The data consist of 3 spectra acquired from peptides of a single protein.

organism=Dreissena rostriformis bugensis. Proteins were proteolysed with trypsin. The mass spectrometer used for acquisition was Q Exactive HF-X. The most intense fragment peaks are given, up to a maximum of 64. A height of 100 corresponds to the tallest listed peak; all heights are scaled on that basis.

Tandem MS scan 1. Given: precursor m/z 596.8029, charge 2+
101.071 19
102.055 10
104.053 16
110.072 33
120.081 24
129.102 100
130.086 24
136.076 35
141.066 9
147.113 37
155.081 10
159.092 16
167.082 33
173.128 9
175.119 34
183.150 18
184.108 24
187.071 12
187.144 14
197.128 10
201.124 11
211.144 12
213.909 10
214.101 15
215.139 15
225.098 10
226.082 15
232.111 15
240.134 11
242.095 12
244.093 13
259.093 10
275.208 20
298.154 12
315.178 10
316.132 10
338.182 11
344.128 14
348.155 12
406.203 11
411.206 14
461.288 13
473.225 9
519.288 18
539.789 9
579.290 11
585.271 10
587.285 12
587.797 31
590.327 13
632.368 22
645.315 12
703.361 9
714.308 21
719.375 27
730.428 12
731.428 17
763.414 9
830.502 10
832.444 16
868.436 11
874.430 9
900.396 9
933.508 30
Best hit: QMTLEEWKK
Probability: 0.99
Annotated peaks: 101.071 a1, 102.055 immonium E, 104.053 immonium M, 129.102 y1-H2O, 130.086 y1-NH3, 147.113 y1, 159.092 immonium W, 232.111 a2, 242.095 b2-H2O, 275.208 y2, 344.128 b3-NH3, 461.288 y3, 473.225 TLEE internal, 585.271 b5-H2O, 587.797 p-H2O 2+, 590.327 y4, 714.308 b6-H2O, 719.375 y5, 832.444 y6, 900.396 b7-H2O, 933.508 y7
Probable second peptide in the scan: QNADMIISGSR (2+, m/z 596.29): 175.119 y1, 406.203 y4, 519.288 y5, 632.368 y6, 763.414 y7

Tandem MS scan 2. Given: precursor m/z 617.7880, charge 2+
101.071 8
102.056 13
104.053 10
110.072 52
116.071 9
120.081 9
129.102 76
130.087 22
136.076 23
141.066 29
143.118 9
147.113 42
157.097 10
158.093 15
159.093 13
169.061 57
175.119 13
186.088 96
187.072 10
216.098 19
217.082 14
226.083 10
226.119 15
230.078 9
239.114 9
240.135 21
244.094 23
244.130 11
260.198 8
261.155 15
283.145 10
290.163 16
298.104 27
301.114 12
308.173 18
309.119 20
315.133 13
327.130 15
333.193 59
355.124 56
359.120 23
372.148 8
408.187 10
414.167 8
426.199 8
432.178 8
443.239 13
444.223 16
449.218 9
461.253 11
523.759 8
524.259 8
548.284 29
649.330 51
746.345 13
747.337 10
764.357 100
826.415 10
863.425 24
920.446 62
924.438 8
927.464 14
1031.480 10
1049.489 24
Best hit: ANEGVDTSQWK
Probability: 0.99
Annotated peaks: 101.071 immonium Q, 102.056 immonium E, 129.102 y1-H2O, 130.087 y1-NH3, 147.113 y1, 157.097 GV internal, 158.093 a2, 159.093 immonium W, 169.061 b2-NH3, 186.088 b2, 187.072 EG internal, 216.098 SQ internal, 217.082 DT internal, 226.083 NE-H2O internal, 244.094 NE internal, 298.104 b3-NH3, 301.114 NEG internal, 315.133 b3, 333.193 y2, 355.124 b4-NH3, 372.148 b4, 443.239 y3-H2O, 444.223 y3-NH3, 461.253 y3, 548.284 y4, 649.330 y5, 746.345 y6-H2O, 747.337 y6-NH3, 764.357 y6, 863.425 y7, 920.446 y8, 1031.480 y9-H2O, 1049.489 y9

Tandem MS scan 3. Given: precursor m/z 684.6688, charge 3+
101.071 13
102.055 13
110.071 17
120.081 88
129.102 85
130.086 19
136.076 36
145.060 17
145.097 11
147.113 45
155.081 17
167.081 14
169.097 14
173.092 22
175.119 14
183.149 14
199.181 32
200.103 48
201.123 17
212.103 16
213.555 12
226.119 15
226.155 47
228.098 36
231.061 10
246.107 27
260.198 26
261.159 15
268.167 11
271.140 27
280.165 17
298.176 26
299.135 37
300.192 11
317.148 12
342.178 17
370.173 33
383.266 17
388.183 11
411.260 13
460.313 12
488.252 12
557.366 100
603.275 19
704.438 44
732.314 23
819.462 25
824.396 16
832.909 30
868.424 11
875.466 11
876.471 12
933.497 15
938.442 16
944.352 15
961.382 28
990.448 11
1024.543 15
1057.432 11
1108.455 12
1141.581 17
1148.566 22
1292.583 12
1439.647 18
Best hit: SGTAAPKFDDENDFPSLIK
Probability: 0.99
Annotated peaks: 102.055 immonium E, 120.081 immonium F, 129.102 y1-H2O, 130.086 y1-NH3, 145.060 b2, 145.097 TA-CO internal, 147.113 y1, 155.081 TA-H2O internal, 169.097 AP internal, 173.092 TA internal, 201.123 SL internal, 226.155 PK internal, 228.098 b3-H2O, 231.061 DD internal, 246.107 b3, 260.198 y2, 280.165 PSL-H2O internal, 298.176 PSL internal, 299.135 b4-H2O, 317.148 b4, 370.173 b5-H2O, 388.183 b5, 411.260 PSLI internal, 460.313 y4, 488.252 PKFD internal, 557.366 y5, 603.275 PKFDD internal, 704.438 y6, 732.314 PKFDDE internal, 819.462 y7, 824.396 y14-NH3 2+, 832.909 y14 2+, 868.424 y15 2+, 933.497 y8, 990.448 b10, 1292.583 y11, 1439.647 y12

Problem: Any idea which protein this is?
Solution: Hyaluronan/mRNA-binding protein domain-containing protein (DPMN_092745, A0A9D4R0C1, Dreissena polymorpha).

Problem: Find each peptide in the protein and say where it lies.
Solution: QMTLEEWKK (256-264), ANEGVDTSQWK (280-290), SGTAAPKFDDENDFPSLIK (363-381).

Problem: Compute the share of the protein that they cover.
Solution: The peptides cover 39 of the 384 residues, i.e. 10%.